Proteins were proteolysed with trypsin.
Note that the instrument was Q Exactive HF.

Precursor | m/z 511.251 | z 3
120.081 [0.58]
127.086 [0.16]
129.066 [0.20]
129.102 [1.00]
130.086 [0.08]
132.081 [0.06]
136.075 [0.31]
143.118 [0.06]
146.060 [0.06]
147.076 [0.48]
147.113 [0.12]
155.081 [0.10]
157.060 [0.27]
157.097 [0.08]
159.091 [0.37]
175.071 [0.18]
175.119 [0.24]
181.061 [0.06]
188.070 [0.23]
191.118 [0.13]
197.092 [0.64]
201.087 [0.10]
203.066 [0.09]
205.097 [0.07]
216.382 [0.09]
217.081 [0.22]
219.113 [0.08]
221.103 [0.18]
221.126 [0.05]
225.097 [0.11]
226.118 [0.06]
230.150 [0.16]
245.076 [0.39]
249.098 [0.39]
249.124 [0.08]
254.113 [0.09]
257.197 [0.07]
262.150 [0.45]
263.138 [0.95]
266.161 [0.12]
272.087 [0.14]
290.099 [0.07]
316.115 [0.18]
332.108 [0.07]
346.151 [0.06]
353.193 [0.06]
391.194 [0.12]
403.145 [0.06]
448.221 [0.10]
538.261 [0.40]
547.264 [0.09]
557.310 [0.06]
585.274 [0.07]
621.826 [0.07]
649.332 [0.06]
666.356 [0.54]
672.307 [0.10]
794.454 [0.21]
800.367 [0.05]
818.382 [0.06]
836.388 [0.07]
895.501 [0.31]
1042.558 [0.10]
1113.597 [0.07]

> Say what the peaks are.
Imm-F at 120.081, y5+ at 666.356, a2+ at 147.076, y2+ at 262.150, y4+ at 538.261, y7+ at 895.501, b2-H2O+ at 157.060, y1+ at 175.119, y6+ at 794.454, b2+ at 175.071, internal-DEA at 316.115, b3-H2O+ at 272.087, y3+ at 391.194, y8+ at 1042.558, internal-SDE at 332.108, y9+ at 1113.597, b3+ at 290.099, y10++ at 621.826, y9++ at 557.310, internal-SDEA at 403.145, y5-NH3+ at 649.332

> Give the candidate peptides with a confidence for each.
1. SSDEAFTKKFESR (0.99)